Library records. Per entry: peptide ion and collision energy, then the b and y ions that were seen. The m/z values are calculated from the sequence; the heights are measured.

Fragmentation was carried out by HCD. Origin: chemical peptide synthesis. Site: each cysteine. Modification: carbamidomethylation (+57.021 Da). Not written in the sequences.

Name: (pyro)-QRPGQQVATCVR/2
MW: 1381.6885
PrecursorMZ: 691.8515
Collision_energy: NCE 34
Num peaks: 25
175.119 519 y1+
268.140 999 b2+
274.187 120 y2+
339.670 60 b6++
389.204 100 b7++
422.215 70 b4+
424.722 50 b8++
434.218 120 y3+
475.246 50 b9++
535.266 140 y4+
550.273 190 b5+
558.285 509 y10++
606.303 410 y5+
636.336 30 y11++
678.332 130 b6+
705.371 330 y6+
777.400 180 b7+
833.430 350 y7+
848.437 200 b8+
949.485 180 b9+
961.488 50 y8+
1018.510 190 y9+
1109.516 180 b10+
1115.563 969 y10+
1208.584 150 b11+

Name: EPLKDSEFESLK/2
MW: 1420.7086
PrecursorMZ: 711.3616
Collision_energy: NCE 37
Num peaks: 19
147.113 999 y1+
227.103 220 b2+
260.197 400 y2+
340.187 30 b3+
347.229 699 y3+
468.282 20 b4+
476.271 240 y4+
541.772 190 y9++
598.314 40 y10++
623.340 290 y5+
646.840 80 y11++
670.341 30 b6+
752.383 90 y6+
799.383 30 b7+
839.415 380 y7+
946.452 30 b8+
954.441 699 y8+
1082.536 330 y9+
1195.620 150 y10+

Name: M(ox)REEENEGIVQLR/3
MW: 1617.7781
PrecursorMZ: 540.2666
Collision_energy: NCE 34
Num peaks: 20
175.119 130 y1+
258.169 50 y4++
281.618 10 b4++
288.203 110 y2+
304.144 20 b2+
346.139 20 b5++
403.161 30 b6++
416.262 330 y3+
433.186 30 b3+
467.682 50 b7++
515.330 999 y4+
562.229 110 b4+
628.414 190 y5+
685.436 579 y6+
691.272 190 b5+
805.315 210 b6+
814.478 90 y7+
934.357 40 b7+
991.379 220 b8+
1104.463 30 b9+

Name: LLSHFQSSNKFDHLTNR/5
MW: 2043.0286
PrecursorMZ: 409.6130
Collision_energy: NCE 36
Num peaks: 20
175.119 340 y1+
227.175 30 b2+
252.150 30 y4++
289.162 160 y2+
320.680 200 y5++
378.193 60 y6++
390.210 999 y3+
451.728 90 y7++
503.294 629 y4+
515.775 90 y8++
572.797 20 y9++
616.313 20 y10++
640.353 529 y5+
659.829 30 y11++
755.379 250 y6+
797.392 10 y13++
902.448 190 y7+
1030.543 30 y8+
1144.586 10 y9+
1318.650 20 y11+

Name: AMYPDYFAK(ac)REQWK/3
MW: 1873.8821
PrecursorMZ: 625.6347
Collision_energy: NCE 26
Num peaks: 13
147.113 10 y1+
203.085 120 b2+
333.192 10 y2+
366.148 30 b3+
567.806 20 y8++
649.338 90 y9++
706.852 90 y10++
746.394 20 y5+
755.378 999 y11++
836.910 569 y12++
902.430 40 y13++
987.537 10 y7+
1134.605 10 y8+

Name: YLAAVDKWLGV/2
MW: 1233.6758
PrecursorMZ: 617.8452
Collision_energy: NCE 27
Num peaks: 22
118.086 80 y1+
175.108 280 y2+
277.155 829 b2+
288.192 40 y3+
348.192 400 b3+
408.734 30 y7++
419.229 130 b4+
474.271 70 y4+
518.297 60 b5+
530.795 20 b9++
536.313 20 y10++
602.366 100 y5+
633.324 20 b6+
717.393 350 y6+
761.419 40 b7+
816.461 350 y7+
887.499 370 y8+
947.499 220 b8+
958.536 999 y9+
1060.583 220 b9+
1071.620 60 y10+
1117.604 60 b10+

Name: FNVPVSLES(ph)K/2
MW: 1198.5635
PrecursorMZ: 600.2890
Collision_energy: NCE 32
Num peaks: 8
147.113 90 y1+
262.119 999 b2+
314.111 30 y2+
361.187 80 b3+
420.199 30 y7++
643.270 60 y5+
839.391 420 y7+
938.459 50 y8+

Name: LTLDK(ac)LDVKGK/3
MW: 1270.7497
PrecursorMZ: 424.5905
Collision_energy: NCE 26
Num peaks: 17
147.113 20 y1+
204.134 130 y2+
215.139 290 b2+
216.152 70 y4++
273.666 10 y5++
330.208 10 y6++
332.229 110 y3+
415.261 220 y7++
431.298 130 y4+
472.774 450 y8++
529.316 999 y9++
546.325 230 y5+
579.840 739 y10++
613.356 30 b5+
659.409 260 y6+
829.514 130 y7+
944.541 300 y8+

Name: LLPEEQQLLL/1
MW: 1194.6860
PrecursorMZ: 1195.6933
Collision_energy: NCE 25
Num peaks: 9
486.329 30 y4+
582.313 30 b5+
614.387 50 y5+
710.372 130 b6+
838.430 779 b7+
951.515 999 b8+
969.525 829 y8+
1064.599 679 b9+
1082.609 20 y9+

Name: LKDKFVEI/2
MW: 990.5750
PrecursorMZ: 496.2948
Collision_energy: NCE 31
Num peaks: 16
132.102 876 y1+
242.186 338 b2+
261.145 200 y2+
357.213 184 b3+
360.213 108 y3+
366.226 108 b6++
430.747 261 b7++
439.753 630 y7++
485.308 215 b4+
507.281 77 y4+
632.377 307 b5+
635.376 184 y5+
731.445 538 b6+
750.403 999 y6+
860.488 860 b7+
878.498 645 y7+